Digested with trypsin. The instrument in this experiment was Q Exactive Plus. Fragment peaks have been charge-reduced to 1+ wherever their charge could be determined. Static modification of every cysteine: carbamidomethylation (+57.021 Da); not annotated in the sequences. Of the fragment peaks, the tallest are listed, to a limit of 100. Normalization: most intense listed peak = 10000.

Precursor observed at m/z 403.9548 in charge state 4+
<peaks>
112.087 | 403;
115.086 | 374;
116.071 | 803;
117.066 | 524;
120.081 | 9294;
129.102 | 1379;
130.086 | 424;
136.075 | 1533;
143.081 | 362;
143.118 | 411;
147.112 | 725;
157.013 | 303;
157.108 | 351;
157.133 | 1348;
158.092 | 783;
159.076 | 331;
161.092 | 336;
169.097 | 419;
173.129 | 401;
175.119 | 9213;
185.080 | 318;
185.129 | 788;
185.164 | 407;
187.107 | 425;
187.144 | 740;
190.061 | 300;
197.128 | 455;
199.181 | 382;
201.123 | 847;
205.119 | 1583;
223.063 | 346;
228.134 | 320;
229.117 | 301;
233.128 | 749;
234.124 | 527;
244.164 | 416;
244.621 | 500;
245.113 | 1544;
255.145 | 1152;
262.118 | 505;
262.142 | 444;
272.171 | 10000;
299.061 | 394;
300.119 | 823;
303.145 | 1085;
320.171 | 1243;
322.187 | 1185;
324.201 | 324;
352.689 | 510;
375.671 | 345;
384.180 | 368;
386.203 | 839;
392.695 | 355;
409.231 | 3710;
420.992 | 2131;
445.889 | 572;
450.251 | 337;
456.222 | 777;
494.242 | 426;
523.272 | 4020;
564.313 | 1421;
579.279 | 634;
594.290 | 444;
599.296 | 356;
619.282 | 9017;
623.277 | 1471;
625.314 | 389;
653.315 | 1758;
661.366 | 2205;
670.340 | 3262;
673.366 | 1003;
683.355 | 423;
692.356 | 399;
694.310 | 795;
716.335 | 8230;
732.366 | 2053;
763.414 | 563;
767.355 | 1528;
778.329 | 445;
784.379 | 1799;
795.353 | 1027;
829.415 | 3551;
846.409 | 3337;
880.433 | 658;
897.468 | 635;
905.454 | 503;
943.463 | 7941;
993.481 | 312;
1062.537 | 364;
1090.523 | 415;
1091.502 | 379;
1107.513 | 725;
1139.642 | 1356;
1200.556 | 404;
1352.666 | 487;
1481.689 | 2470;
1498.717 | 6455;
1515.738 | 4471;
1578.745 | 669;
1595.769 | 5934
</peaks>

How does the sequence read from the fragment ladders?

With m/z 403.9548 and charge 4+, the precursor has a neutral mass of 1611.790 Da.

Stepping through the y ions from the C-terminus, beginning from water plus a proton (19.018):
y1 175.119: +156.101 = R
y2 272.171: +97.052 = P
y3 409.231: +137.060 = H
y4 523.272: +114.041 = N
y5 670.340: +147.068 = F
y6 784.379: +114.039 = N
y7 897.468: +113.089 = L/I
y 1352.666: +455.198 = an open gap
y 1515.738: +163.072 = Y
Beyond the last y ion, up to the whole peptide (MH+): 97.06 = P

b ions read from the N-terminal end; the starting point is a proton (1.007):
b 716.335: +715.328 = an open gap
b 829.415: +113.080 = L/I
b 943.463: +114.048 = N
b 1090.523: +147.060 = F

What the steps support is PY<455.198>LNFNHPR; they leave the rest open. L is written for L/I.

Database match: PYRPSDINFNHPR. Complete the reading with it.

RPSD accounts for the 455.198 gap (calc. 455.213).
Total: 1611.791 Da calculated, 1611.790 Da from the precursor.

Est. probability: 99%
What each peak is:
mz,ion
272.171,y2
120.081,Imm-F
175.119,y1
716.335,b6
943.463,b8
1498.717,y12-NH3
1515.738,y12
523.272,y4
409.231,y3
829.415,b7
670.340,y5
784.379,y6
653.315,y5-NH3
205.119,y3++
136.075,Imm-Y
767.355,y6-NH3
320.171,int. YR
255.145,y2-NH3
201.123,int. DI-CO
300.119,int. PSD
158.092,y1-NH3
456.222,int. RPSD
233.128,a2
880.433,y7-NH3
897.468,y7
234.124,int. NF-CO
262.118,int. NF
1352.666,y11
262.142,y4++
1090.523,b9
112.087,Imm-R-NH3
384.180,y6-NH3++
1062.537,a9
392.695,y6++
157.108,y1-H2O
228.134,int. IN
229.117,int. DI